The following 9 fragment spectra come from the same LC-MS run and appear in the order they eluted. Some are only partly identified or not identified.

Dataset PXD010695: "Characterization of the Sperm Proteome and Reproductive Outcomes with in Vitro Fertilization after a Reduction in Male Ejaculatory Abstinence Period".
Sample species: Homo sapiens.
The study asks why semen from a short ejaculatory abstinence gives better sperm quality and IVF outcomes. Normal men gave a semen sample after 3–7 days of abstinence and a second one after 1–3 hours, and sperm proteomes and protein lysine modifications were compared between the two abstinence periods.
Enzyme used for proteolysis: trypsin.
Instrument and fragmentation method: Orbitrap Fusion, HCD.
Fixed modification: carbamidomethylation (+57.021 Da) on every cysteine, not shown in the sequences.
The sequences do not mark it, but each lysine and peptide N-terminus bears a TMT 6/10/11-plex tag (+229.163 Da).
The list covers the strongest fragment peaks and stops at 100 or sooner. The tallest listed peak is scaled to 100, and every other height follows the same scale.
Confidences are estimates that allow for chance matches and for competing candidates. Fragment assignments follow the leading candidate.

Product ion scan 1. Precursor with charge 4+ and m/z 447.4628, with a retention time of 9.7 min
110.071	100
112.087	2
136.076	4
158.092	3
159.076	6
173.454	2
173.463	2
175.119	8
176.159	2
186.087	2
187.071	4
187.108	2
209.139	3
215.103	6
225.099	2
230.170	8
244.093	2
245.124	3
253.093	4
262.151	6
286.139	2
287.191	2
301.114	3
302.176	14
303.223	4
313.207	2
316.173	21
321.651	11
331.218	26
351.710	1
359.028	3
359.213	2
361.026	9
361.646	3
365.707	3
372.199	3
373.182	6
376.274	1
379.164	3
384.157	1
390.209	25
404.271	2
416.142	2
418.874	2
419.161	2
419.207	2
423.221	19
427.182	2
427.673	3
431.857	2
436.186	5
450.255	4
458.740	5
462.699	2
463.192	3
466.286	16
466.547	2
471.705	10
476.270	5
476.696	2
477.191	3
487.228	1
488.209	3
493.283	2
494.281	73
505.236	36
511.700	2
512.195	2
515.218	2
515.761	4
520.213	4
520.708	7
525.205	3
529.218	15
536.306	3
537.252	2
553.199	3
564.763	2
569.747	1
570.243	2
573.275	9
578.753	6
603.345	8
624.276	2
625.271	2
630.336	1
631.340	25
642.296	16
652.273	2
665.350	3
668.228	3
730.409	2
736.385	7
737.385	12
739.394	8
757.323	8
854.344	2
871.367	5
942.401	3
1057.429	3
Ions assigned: none made
Candidate: unassigned

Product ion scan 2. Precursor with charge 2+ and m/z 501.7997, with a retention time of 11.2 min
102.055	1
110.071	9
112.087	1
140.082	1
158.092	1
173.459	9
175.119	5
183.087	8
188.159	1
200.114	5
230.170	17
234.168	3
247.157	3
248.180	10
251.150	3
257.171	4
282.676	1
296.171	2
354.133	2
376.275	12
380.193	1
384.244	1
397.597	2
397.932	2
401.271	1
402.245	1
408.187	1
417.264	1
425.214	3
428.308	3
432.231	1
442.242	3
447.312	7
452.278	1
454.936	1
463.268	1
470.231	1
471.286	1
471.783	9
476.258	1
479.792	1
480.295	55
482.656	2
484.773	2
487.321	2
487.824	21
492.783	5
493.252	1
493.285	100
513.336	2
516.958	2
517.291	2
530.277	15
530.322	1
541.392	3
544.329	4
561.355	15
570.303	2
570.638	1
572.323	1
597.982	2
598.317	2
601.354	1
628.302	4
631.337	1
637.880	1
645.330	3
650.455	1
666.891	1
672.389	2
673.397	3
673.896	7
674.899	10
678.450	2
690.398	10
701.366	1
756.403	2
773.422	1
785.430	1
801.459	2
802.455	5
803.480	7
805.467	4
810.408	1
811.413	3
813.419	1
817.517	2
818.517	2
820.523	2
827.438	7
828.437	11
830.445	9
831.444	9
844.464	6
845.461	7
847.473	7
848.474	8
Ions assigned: none made
Candidate: unknown

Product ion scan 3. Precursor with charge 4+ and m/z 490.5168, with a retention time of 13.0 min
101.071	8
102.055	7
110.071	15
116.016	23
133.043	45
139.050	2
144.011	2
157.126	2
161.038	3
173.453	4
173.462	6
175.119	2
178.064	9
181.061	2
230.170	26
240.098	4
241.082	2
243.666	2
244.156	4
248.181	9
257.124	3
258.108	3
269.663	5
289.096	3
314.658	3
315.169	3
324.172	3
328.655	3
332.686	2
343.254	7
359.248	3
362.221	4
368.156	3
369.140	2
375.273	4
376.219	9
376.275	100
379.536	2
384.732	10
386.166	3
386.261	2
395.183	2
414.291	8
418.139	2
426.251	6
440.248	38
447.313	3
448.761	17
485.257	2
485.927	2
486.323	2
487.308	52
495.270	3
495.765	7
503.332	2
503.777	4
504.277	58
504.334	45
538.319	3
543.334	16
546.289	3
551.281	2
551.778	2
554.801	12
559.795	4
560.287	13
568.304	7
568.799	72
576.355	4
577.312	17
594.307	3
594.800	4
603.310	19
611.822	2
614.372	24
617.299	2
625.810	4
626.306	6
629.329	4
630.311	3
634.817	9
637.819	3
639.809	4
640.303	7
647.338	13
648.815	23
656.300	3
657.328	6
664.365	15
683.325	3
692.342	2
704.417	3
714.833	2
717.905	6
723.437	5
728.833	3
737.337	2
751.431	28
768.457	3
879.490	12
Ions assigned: none made
Candidate: none found

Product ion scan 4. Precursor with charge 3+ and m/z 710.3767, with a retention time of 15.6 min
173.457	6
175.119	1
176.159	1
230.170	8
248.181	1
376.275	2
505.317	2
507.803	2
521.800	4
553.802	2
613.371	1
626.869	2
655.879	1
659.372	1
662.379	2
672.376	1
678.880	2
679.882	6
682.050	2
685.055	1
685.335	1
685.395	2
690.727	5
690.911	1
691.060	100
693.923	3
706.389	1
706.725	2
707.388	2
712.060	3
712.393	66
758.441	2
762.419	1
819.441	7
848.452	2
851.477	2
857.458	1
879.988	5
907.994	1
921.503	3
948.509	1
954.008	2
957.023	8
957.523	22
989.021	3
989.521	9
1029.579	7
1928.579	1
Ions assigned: none made
Candidate: no reliable match

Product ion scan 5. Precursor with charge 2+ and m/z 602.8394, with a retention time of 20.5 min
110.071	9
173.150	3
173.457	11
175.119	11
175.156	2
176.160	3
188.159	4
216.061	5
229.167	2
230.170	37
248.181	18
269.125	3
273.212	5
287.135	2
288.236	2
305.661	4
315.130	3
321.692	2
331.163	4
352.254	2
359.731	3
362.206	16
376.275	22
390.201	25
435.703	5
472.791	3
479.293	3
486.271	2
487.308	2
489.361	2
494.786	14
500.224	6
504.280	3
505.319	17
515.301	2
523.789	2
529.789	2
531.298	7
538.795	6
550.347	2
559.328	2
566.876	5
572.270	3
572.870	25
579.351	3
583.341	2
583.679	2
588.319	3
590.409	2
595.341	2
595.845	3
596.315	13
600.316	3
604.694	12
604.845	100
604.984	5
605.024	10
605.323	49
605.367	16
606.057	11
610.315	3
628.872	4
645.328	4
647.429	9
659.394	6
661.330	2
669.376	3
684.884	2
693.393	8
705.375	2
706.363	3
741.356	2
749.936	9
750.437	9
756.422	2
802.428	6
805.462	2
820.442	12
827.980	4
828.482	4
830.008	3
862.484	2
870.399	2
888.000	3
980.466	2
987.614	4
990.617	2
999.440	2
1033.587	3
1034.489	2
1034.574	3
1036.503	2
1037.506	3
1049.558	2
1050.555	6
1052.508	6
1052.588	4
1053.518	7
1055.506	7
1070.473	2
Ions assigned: none made
Candidate: unidentified

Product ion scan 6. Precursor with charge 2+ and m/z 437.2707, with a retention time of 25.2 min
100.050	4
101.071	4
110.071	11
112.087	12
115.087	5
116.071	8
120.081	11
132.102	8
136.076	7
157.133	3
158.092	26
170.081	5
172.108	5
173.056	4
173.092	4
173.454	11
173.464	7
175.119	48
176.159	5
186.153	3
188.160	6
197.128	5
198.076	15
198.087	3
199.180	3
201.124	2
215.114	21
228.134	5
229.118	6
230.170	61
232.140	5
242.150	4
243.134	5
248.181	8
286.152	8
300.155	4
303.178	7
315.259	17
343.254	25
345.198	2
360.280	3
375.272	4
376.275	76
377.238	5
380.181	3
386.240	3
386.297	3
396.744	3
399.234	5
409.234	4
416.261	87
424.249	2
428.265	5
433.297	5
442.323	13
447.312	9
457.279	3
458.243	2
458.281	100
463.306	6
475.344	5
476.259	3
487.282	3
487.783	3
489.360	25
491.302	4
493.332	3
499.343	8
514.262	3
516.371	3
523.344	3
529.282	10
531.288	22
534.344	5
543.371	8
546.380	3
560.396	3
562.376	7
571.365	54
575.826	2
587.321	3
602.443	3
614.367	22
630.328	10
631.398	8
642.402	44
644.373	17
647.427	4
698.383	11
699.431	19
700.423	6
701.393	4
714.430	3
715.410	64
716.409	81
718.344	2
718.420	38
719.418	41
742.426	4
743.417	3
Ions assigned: none made
Candidate: not identified

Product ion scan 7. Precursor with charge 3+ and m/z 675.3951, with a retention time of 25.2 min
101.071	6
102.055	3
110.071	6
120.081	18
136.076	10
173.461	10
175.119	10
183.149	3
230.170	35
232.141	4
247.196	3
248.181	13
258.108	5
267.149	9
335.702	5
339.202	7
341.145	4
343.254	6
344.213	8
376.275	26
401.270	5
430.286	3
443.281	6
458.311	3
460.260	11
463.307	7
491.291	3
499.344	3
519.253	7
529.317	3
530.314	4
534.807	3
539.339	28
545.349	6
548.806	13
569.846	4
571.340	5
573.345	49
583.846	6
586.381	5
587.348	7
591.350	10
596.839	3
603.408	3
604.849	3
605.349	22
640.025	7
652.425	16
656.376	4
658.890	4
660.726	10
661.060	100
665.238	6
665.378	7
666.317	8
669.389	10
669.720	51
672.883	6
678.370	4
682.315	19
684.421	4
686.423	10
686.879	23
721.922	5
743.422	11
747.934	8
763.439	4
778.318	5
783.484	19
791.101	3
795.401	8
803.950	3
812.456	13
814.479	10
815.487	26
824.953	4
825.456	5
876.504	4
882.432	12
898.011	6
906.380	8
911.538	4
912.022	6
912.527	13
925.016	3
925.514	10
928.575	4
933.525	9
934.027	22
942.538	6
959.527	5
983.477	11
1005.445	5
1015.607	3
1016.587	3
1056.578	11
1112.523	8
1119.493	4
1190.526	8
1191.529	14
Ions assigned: none made
Candidate: no confident match

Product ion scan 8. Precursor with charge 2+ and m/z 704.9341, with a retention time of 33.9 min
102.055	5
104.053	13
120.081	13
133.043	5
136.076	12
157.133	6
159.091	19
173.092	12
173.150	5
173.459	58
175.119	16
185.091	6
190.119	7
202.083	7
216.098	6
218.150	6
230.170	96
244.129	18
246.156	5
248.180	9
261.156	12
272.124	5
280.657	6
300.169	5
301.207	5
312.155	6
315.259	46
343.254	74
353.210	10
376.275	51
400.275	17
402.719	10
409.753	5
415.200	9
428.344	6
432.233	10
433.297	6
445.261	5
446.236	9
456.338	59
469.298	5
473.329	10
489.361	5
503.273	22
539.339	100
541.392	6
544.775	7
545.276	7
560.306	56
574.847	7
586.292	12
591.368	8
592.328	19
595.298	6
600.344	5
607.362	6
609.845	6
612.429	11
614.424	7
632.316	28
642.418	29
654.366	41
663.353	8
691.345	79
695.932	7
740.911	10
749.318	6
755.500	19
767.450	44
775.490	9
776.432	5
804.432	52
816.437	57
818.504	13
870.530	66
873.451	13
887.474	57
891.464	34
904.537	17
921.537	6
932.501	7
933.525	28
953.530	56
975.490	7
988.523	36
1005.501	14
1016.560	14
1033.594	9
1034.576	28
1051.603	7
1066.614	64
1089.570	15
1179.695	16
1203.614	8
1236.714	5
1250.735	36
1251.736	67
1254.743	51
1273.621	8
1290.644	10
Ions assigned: 376.275 -> y1 +K, 953.530 -> y5, 1066.614 -> y6 +L, 343.254 -> b1 +L, 456.338 -> b2 +L, 612.429 -> b3 +R, 775.490 -> b4 +Y, 904.537 -> b5 +E, 1033.594 -> b6 +E, 1016.560 -> b6-NH3, 315.259 -> a1, 428.344 -> a2, 695.932 -> prec-H2O 2+, 102.055 -> immonium E, 136.076 -> immonium Y, 230.170 -> cleaved tag
Candidate: LLRYEEK (moderate)

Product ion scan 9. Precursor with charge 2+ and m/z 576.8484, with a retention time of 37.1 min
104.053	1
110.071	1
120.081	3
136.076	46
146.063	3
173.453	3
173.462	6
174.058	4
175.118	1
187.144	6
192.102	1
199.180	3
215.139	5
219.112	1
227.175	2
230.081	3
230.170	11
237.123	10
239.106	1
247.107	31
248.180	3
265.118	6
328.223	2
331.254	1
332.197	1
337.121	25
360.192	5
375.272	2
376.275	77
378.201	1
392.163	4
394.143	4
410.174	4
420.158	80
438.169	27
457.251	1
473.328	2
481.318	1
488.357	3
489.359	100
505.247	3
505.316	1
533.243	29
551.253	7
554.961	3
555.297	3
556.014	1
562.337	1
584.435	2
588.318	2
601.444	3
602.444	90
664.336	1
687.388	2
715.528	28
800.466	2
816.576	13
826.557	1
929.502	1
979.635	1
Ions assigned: none made
Candidate: no reliable match